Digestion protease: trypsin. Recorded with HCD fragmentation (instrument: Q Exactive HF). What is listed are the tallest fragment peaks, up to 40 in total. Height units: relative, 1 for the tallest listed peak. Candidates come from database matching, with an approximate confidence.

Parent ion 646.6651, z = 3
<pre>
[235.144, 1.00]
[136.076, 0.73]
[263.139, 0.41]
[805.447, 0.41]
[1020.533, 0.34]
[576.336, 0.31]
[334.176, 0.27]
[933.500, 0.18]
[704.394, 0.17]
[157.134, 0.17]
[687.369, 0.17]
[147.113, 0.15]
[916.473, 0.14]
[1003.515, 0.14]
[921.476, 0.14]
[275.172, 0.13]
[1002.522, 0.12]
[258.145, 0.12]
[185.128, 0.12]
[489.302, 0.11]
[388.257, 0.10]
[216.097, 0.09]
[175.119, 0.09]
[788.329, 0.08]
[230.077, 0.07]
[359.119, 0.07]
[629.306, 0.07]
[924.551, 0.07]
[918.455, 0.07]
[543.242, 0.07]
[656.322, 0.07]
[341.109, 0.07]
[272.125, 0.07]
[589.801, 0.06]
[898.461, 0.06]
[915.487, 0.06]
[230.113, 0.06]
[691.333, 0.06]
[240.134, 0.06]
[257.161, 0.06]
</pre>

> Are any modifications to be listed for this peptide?
No, none.

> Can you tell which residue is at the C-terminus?
Lysine, K.

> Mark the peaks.
136.076 = immonium Y, 147.113 = y1, 157.134 = internal AL-CO, 185.128 = internal AL, 216.097 = internal SQ, 230.077 = internal DN, 230.113 = internal QT, 235.144 = a2, 257.161 = y2-H2O, 258.145 = y2-NH3, 263.139 = b2, 275.172 = y2, 334.176 = b3, 341.109 = internal EDN-H2O, 359.119 = internal EDN, 388.257 = y3, 489.302 = y4, 576.336 = y5, 687.369 = y6-NH3, 691.333 = b6, 704.394 = y6, 805.447 = y7, 915.487 = y8-H2O, 916.473 = y8-NH3, 918.455 = b8, 933.500 = y8, 1002.522 = y9-H2O, 1003.515 = y9-NH3, 1020.533 = y9

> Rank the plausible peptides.
YVALEDNLSQTQSTLQK
Confidence: firm

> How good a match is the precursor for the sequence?
Using the theoretical m/z of 646.6653, one obtains an error of -0.4 ppm.